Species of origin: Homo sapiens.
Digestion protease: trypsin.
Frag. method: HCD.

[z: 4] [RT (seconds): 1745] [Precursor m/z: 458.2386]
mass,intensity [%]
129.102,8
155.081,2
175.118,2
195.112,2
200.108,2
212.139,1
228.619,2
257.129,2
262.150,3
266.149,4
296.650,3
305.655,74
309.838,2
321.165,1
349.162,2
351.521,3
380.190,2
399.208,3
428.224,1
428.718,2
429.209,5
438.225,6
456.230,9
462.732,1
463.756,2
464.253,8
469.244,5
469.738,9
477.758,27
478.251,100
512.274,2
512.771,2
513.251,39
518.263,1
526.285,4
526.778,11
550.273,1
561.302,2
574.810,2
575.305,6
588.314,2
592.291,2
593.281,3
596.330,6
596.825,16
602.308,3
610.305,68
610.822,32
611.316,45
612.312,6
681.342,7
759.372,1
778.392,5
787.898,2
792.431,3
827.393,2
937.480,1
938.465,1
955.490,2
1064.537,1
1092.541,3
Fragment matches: y1 175.118, y2 262.150, y3 399.208, y3++ 200.108, y4 456.230, y4++ 228.619, y5 513.251, y5++ 257.129, y6 610.305, y6++ 305.655, y7 681.342, y8 778.392, y9++ 438.225, b5 429.209, b8 759.372, b8++ 380.190, b9++ 428.718, b10 955.490, b10++ 478.251, b11++ 526.778, b11+++ 351.521, b12++ 575.305, b13++ 610.822, y6-H2O 592.291, y6-NH3 593.281, y6-H2O++ 296.650, b10-H2O 937.480, b10-NH3 938.465, b10-H2O++ 469.244, b10-NH3++ 469.738, b11-NH3++ 518.263, b13-NH3++ 602.308, int(PG) 155.081, int(PP) 195.112, int(PPA) 266.149, int(PGGH) 349.162, int(SSRP) 428.224
Top hit: KGAGN(deam)SSRPVPPAPGGHSR
Confidence: 99%
Close rivals: nothing close
PTMs: deamidation on N5; Matched intensity: 74%; Protein's organism: Homo sapiens; Order not shown by the fragments: K1-N5, S6-R8